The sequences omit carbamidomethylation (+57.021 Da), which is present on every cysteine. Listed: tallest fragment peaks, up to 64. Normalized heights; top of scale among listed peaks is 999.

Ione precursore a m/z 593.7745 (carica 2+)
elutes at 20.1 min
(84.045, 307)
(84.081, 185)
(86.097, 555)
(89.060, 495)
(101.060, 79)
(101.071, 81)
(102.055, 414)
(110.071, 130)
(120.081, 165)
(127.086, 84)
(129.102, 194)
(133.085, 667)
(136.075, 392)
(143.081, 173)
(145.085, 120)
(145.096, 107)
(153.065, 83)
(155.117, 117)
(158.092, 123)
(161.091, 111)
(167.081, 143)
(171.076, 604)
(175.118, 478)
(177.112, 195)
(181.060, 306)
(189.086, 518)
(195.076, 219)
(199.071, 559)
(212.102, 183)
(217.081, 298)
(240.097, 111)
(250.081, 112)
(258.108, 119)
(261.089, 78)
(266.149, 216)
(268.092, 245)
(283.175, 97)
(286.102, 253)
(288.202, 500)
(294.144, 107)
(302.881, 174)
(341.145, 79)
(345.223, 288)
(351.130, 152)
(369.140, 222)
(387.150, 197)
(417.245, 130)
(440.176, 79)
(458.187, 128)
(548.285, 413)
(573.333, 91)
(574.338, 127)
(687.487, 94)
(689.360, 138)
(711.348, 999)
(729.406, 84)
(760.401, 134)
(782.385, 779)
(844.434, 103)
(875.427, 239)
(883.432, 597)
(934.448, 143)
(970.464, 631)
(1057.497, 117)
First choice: (ac)-SSSTAYMELR (confidence 0.90)
Modified residues: acetylation on the N-terminus
Theoretical neutral mass: 1185.5336 Da
Precursor error: +0.7 ppm
Backbone bonds with an ion: 9 of 9
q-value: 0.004
Neutral mass: 1185.534 Da
Order taken from the database: none
Fragment assignments: y1 = 175.118 | y2 = 288.202 | y3 = 417.245 | y4 = 548.285 | y5 = 711.348 | y6 = 782.385 | y7 = 883.432 | y8 = 970.464 | y9 = 1057.497 | b2 = 217.081 | y1-NH3 = 158.092 | b2-H2O = 199.071 | b3-H2O = 286.102 | b4-H2O = 387.150 | b5-H2O = 458.187 | a1 = 102.055 | a2 = 189.086 | int. ME = 261.089 | E-H2O immonium = 84.045 | L/I immonium = 86.097 | Y immonium = 136.075

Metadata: This sample is of Mus musculus origin. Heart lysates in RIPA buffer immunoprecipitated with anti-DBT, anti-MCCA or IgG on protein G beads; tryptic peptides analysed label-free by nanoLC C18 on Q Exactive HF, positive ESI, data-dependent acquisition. Experimental condition: genotype: wild type; treatment: IgG control pull-down. Proteolysis was carried out with trypsin. The fragmentation method was HCD.